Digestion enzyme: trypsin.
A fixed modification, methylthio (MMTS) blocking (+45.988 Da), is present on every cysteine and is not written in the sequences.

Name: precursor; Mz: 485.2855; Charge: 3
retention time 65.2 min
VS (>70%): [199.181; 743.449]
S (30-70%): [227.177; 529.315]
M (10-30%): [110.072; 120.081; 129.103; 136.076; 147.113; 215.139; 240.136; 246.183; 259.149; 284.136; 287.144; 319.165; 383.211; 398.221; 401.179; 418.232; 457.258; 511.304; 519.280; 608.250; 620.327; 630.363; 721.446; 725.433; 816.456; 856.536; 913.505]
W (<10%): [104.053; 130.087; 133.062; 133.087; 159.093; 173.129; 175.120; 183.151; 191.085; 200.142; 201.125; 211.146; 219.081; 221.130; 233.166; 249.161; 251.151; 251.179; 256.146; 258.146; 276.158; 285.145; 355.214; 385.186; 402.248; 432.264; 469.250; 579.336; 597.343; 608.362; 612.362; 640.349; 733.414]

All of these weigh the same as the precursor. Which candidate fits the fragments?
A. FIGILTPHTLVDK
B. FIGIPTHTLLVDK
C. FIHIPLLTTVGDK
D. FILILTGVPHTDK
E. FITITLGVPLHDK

C, peptide FIHIPLLTTVGDK. Matching b and y ions: 2 for A, 2 for B, 11 for C, 2 for D and 3 for E.

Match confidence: confident, 99%
What each peak is: H immonium = 110.072; F immonium = 120.081; y1-H2O = 129.103; y1-NH3 = 130.087; y1 = 147.113; a2 = 233.166; int TVG-H2O = 240.136; int TVG = 258.146; y3 = 319.165; b3 = 398.221; y4 = 418.232; b4 = 511.304; y5 = 519.280; y11^2 = 597.343; b5 = 608.362; y6 = 620.327; b6 = 721.446; y7 = 733.414